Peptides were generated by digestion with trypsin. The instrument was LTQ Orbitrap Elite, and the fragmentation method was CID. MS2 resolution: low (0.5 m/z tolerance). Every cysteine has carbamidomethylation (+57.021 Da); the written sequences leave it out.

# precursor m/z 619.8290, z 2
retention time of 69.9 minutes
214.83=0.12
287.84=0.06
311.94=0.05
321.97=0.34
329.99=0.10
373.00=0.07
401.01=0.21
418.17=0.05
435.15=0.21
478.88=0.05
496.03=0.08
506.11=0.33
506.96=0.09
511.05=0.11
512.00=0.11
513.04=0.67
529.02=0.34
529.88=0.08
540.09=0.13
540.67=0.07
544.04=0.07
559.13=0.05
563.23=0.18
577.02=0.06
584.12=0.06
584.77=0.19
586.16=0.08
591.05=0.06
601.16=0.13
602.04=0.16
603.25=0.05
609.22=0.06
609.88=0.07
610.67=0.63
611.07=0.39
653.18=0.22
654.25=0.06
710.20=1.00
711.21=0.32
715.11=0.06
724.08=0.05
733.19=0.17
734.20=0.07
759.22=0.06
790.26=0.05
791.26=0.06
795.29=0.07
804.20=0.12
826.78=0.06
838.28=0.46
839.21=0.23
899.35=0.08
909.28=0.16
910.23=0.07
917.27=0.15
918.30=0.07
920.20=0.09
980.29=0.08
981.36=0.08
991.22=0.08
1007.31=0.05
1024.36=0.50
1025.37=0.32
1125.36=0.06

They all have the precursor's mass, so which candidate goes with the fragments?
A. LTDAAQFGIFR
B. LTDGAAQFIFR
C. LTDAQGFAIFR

The answer is C.

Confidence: near certain
Fragment assignments:
  710.20 y6
  513.04 y9²⁺
  610.67 p-H2O²⁺
  1024.36 y9
  838.28 y7
  321.97 y2
  529.02 b5
  506.11 y4
  1025.37 y9 iso1
  711.21 y6 iso1
  839.21 y7 iso1
  653.18 y5
  435.15 y3
  401.01 b4
  563.23 y10²⁺
  733.19 b7
  909.28 y8
  917.27 b9
  804.20 b8
  214.83 b2
  511.05 b5-H2O
  329.99 b3
  506.96 y4 iso1
  586.16 b6
  899.35 b9-H2O
  529.88 b5 iso1
  918.30 b9 iso1
  910.23 y8 iso1
  734.20 b7 iso1
  373.00 a4
  1125.36 y10
  654.25 y5 iso1
  715.11 b7-H2O
  311.94 b3-H2O
  1007.31 y9-NH3